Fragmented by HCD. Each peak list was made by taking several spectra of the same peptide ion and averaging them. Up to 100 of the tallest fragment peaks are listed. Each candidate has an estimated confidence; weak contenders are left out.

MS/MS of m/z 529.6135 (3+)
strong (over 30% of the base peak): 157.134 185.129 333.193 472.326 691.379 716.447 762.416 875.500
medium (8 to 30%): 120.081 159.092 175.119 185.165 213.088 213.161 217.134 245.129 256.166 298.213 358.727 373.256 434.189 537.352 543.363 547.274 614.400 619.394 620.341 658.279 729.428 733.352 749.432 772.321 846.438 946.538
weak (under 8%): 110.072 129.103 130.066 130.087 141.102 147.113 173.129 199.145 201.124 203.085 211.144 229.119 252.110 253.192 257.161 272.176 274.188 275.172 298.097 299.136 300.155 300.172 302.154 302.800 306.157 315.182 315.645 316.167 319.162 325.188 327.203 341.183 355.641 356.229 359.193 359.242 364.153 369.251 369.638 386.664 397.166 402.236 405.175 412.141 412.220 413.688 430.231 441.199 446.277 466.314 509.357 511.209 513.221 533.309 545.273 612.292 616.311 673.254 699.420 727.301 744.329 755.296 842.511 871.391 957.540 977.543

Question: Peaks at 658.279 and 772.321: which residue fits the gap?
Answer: Here the gap is 114.042, a match for asparagine (N) with its residue mass of 114.043.

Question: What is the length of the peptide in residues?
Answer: It contains 13 residues.

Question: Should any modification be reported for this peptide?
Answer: Reportable modification: yes; carbamidomethylation on C2.

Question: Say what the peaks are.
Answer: imm H = 110.072; imm F = 120.081; y1 = 175.119; y2-NH3 = 257.161; y2 = 274.188; int. VVV = 298.213; y3-NH3 = 356.229; y6++ = 358.727; y3 = 373.256; b6++ = 386.664; b3 = 397.166; int. C[Carbamidomethyl]HN = 412.141; y4 = 472.326; b4 = 511.209; int. HNFN = 513.221; y5 = 619.394; b5 = 658.279; y6-NH3 = 699.420; y6 = 716.447; a6 = 744.329; b6-NH3 = 755.296; b6 = 772.321; b7 = 871.391

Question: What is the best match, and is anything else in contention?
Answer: VC[Carbamidomethyl]HNFNVPFVVVR
P(correct): 99%

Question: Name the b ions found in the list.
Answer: b3, b4, b5, b6 and b7.

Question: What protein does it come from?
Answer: 5'-methylthioadenosine/S-adenosylhomocysteine nucleosidase (mtnN, P0AF12), residues 181 to 193.

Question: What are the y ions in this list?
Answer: y1, y2, y3, y4, y5 and y6.

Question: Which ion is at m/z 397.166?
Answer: m/z 397.166 is due to b3, that is, the first 3 residues (VCH), charge 1+.